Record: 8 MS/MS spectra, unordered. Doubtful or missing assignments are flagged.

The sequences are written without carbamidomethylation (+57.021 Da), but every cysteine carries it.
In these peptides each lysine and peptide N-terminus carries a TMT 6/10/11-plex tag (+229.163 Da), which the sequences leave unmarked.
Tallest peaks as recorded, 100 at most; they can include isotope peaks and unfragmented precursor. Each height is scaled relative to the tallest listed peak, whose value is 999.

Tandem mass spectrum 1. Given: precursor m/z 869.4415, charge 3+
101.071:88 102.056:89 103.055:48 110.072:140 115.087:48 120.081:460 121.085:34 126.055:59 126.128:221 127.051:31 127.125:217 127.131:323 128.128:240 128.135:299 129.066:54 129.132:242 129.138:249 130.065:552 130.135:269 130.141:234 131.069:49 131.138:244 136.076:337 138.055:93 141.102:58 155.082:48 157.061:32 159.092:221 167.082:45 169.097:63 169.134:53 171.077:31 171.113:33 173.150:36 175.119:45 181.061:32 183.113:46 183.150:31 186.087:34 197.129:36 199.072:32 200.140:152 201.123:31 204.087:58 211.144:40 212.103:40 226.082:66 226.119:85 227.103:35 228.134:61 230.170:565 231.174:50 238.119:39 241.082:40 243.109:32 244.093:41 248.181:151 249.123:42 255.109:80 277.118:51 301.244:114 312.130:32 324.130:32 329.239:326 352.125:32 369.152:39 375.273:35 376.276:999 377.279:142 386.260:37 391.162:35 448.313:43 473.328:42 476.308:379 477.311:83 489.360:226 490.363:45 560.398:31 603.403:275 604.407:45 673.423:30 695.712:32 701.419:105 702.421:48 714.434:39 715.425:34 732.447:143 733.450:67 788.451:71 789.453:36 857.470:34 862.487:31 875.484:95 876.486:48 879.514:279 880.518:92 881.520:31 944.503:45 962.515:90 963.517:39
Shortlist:
- VFPQSSSWS(+79.97)GQNIFENIK [90%]
- VFPQSSS(+79.97)WSGQNIFENIK [5%]
Modified residues: phosphorylation on S9
Matched intensity: 75%
Protein: Disks large homolog 5 (DLG5, Q8TDM6)
Taxon: Homo sapiens
Residues the ladder does not order: P3-Q4, W8-I13
Labelled peaks (first sequence):
| m/z | ion |
|---|---|
| 101.071 | imm Q |
| 102.056 | imm E |
| 120.081 | imm F |
| 121.085 | imm F isotope |
| 126.128 | tag reporter |
| 127.125 | tag reporter |
| 127.131 | tag reporter |
| 128.128 | tag reporter |
| 128.135 | tag reporter |
| 129.132 | tag reporter |
| 129.138 | tag reporter |
| 130.135 | tag reporter |
| 130.141 | tag reporter |
| 131.138 | tag reporter |
| 159.092 | imm W |
| 186.087 | int GQ |
| 200.140 | int NI-CO |
| 226.082 | int EN-H2O |
| 226.119 | int PQ |
| 228.134 | int NI |
| 230.170 | intact tag |
| 231.174 | intact tag isotope |
| 243.109 | int QN |
| 244.093 | int EN |
| 249.123 | int FE-CO |
| 277.118 | int FE |
| 301.244 | a1 |
| 329.239 | b1 |
| 376.276 | y1 |
| 377.279 | y1 isotope |
| 391.162 | int FEN |
| 448.313 | a2 |
| 476.308 | b2 |
| 477.311 | b2 isotope |
| 489.360 | y2 |
| 490.363 | y2 isotope |
| 603.403 | y3 |
| 604.407 | y3 isotope |
| 673.423 | a4 |
| 701.419 | b4 |
| 702.421 | b4 isotope |
| 714.434 | y4-H2O |
| 715.425 | y4-NH3 |
| 732.447 | y4 |
| 733.450 | y4 isotope |
| 788.451 | b5 |
| 789.453 | b5 isotope |
| 857.470 | b6-H2O |
| 862.487 | y5-NH3 |
| 875.484 | b6 |
| 876.486 | b6 isotope |
| 879.514 | y5 |
| 880.518 | y5 isotope |
| 881.520 | y5 2nd isotope |
| 944.503 | b7-H2O |
| 962.515 | b7 |
| 963.517 | b7 isotope |

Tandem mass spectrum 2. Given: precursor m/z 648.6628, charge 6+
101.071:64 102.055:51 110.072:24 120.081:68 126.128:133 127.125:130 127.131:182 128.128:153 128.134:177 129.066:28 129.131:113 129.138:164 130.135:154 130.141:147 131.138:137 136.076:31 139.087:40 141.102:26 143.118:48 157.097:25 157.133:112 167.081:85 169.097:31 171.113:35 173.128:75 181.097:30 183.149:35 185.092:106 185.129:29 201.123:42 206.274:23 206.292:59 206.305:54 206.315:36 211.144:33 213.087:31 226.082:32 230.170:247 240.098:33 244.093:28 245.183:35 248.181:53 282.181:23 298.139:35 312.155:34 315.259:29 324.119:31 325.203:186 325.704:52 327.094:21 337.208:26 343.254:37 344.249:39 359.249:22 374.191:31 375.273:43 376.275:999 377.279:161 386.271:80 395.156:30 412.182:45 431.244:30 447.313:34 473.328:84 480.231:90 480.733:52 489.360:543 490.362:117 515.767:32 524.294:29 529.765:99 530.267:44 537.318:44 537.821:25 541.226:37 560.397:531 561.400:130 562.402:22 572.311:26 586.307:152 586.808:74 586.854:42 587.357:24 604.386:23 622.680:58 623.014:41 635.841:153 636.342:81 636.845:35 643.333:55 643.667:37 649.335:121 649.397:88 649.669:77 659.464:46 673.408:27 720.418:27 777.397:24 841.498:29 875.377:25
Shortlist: no peptide assigned

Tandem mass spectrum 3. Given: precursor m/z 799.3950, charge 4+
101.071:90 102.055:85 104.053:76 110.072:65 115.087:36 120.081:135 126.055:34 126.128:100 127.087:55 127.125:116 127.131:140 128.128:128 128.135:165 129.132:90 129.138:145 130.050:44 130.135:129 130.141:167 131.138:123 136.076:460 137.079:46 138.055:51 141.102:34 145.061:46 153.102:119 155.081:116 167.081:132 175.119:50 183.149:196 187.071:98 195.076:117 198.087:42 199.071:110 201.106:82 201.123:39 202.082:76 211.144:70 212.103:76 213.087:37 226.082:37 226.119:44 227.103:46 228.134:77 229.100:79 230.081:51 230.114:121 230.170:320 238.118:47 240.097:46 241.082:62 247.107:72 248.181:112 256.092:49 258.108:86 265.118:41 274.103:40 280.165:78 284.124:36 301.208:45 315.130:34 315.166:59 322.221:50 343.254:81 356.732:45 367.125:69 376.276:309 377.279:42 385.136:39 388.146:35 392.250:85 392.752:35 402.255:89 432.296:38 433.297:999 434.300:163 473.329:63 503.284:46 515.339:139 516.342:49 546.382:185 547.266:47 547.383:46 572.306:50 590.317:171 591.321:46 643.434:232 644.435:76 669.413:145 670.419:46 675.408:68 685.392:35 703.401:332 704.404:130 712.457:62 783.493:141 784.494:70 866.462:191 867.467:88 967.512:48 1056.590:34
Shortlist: no peptide assigned

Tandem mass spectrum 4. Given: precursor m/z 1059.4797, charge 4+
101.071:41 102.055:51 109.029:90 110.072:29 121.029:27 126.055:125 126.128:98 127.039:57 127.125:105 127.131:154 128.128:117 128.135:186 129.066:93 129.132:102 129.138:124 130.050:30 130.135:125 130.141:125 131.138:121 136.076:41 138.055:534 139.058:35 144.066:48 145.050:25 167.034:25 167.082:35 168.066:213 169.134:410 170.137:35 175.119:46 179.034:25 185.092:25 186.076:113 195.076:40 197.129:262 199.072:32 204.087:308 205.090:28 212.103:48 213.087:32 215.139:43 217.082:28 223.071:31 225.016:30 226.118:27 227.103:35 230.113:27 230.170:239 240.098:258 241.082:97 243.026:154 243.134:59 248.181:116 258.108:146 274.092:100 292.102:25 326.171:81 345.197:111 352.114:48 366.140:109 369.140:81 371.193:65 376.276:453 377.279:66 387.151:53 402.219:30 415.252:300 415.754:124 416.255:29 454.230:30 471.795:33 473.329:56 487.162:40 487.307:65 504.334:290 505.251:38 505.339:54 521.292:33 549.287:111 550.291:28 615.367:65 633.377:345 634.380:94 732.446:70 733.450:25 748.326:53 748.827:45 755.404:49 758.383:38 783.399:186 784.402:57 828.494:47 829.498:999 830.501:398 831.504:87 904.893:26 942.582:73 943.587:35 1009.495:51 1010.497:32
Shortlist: no confident match

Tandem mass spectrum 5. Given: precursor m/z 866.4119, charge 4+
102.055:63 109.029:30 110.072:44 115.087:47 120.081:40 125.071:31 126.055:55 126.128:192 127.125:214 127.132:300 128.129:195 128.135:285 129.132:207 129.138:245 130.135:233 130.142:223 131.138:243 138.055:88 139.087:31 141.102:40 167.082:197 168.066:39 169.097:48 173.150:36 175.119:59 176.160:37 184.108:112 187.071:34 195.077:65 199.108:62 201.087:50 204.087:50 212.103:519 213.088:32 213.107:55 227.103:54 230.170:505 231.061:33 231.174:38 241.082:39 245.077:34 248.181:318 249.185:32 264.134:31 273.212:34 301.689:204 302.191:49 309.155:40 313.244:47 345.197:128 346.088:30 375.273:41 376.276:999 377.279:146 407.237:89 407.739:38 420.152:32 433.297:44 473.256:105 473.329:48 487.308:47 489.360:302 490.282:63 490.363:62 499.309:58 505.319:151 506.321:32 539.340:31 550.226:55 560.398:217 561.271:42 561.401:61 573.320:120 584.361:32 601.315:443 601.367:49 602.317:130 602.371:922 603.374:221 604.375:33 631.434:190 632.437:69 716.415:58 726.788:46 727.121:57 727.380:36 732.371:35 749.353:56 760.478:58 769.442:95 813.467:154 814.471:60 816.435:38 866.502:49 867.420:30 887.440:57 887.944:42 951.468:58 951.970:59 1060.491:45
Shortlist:
- DSESTPVDDRISLEQPPNGSDT(+79.97)PNPEK [70%]
- DSESTPVDDRISLEQPPNGS(+79.97)DTPNPEK [30%]
Protein: Probable ATP-dependent RNA helicase DDX20 (DDX20, Q9UHI6)
Taxon: Homo sapiens
Labelled peaks (first sequence):
| m/z | ion |
|---|---|
| 102.055 | imm E |
| 126.128 | tag reporter |
| 127.125 | tag reporter |
| 127.132 | tag reporter |
| 128.129 | tag reporter |
| 128.135 | tag reporter |
| 129.132 | tag reporter |
| 129.138 | tag reporter |
| 130.135 | tag reporter |
| 130.142 | tag reporter |
| 131.138 | tag reporter |
| 230.170 | intact tag |
| 231.174 | intact tag isotope |
| 301.689 | y3 2+ |
| 302.191 | y3 2+ isotope |
| 309.155 | int PPN |
| 345.197 | b1 |
| 376.276 | y1 |
| 377.279 | y1 isotope |
| 407.237 | y5 2+ |
| 407.739 | y5 2+ isotope |
| 487.308 | y2-H2O |
| 505.319 | y2 |
| 506.321 | y2 isotope |
| 561.271 | b3 |
| 584.361 | y3-H2O |
| 602.371 | y3 |
| 603.374 | y3 isotope |
| 604.375 | y3 2nd isotope |
| 716.415 | y4 |
| 732.371 | y12-H3PO4 2+ |
| 749.353 | b5 |
| 813.467 | y5 |
| 814.471 | y5 isotope |
| 887.440 | b14 2+ |
| 887.944 | b14 2+ isotope |
| 951.468 | b15 2+ |
| 951.970 | b15 2+ isotope |
| 1060.491 | b8 |

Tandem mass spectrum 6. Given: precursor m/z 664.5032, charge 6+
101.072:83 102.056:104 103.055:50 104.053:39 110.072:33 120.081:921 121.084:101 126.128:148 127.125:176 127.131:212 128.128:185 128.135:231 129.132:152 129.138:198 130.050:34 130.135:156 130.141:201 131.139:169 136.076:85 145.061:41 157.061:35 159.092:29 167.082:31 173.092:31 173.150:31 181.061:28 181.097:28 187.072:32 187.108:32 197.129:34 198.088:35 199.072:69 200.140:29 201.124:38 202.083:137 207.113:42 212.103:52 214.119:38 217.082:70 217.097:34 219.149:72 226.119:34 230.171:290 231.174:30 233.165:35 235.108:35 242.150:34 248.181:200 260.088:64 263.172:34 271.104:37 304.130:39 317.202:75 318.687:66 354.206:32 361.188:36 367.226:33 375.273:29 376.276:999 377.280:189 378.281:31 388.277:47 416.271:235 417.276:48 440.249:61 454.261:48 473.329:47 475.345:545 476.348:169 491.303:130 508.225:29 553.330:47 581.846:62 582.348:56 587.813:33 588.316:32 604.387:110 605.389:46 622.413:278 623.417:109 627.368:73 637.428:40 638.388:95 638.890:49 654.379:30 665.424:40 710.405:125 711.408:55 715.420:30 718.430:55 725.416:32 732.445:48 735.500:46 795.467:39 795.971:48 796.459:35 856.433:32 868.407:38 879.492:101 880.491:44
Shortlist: not identified

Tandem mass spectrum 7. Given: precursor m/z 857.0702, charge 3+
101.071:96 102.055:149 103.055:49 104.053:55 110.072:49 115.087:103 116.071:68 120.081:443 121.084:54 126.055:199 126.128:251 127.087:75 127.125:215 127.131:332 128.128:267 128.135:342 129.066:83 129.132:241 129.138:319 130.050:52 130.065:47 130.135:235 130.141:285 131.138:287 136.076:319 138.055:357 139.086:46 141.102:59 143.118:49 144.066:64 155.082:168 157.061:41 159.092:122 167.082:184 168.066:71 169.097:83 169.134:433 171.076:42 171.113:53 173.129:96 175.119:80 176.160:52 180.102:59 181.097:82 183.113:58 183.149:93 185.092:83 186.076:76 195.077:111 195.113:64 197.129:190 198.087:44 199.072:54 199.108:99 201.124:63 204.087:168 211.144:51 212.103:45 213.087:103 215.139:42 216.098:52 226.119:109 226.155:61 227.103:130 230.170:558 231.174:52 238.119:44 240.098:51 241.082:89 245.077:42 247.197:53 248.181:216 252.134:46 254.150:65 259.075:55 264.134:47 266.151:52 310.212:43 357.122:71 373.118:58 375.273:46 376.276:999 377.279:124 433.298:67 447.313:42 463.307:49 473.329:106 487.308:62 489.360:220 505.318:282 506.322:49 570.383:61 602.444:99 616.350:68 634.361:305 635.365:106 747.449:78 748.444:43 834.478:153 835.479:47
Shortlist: unidentified

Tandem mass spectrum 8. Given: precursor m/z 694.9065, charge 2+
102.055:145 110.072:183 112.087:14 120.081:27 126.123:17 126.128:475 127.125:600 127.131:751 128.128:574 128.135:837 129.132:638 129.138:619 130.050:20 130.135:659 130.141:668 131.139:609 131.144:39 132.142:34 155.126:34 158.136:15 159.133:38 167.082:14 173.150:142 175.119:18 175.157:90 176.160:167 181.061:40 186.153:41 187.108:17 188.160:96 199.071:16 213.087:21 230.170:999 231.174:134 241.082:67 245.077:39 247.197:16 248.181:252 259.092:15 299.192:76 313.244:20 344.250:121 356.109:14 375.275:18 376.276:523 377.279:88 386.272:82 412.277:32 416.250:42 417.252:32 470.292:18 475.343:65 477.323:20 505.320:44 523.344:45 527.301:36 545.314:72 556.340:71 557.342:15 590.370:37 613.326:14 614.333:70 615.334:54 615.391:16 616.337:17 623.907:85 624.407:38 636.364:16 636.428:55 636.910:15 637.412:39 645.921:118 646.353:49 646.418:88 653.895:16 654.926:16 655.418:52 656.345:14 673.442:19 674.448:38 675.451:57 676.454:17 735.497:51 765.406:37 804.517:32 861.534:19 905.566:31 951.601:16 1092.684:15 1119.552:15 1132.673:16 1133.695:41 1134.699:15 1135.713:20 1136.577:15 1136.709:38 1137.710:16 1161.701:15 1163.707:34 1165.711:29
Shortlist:
- RTS(+79.97)VLFK [95%]
Modified residues: phosphorylation on S3
Matched intensity: 74%
Protein: Bromodomain and PHD finger-containing protein 3 (BRPF3, Q9ULD4)
Taxon: Homo sapiens
Residues the ladder does not order: T2-S3
Labelled peaks:
| m/z | ion |
|---|---|
| 112.087 | imm R-NH3 |
| 120.081 | imm F |
| 126.123 | tag reporter |
| 126.128 | tag reporter |
| 127.125 | tag reporter |
| 127.131 | tag reporter |
| 128.128 | tag reporter |
| 128.135 | tag reporter |
| 129.132 | tag reporter |
| 129.138 | tag reporter |
| 130.135 | tag reporter |
| 130.141 | tag reporter |
| 131.139 | tag reporter |
| 131.144 | tag reporter |
| 132.142 | tag reporter isotope |
| 230.170 | intact tag |
| 231.174 | intact tag isotope |
| 376.276 | y1 |
| 377.279 | y1 isotope |
| 386.272 | b1 |
| 470.292 | b2-NH3 |
| 523.344 | y2 |
| 556.340 | b3-H3PO4 |
| 557.342 | b3-H3PO4 isotope |
| 636.428 | y3 |
| 645.921 | prec-H3PO4 2+ |
| 646.418 | prec-H3PO4 2+ isotope |
| 735.497 | y4 |
| 804.517 | y5-H3PO4 |
| 905.566 | y6-H3PO4 |

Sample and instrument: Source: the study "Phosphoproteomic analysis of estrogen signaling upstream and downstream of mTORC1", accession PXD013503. The biological source of the sample is Homo sapiens. Tandem mass spectra were obtained on Q Exactive.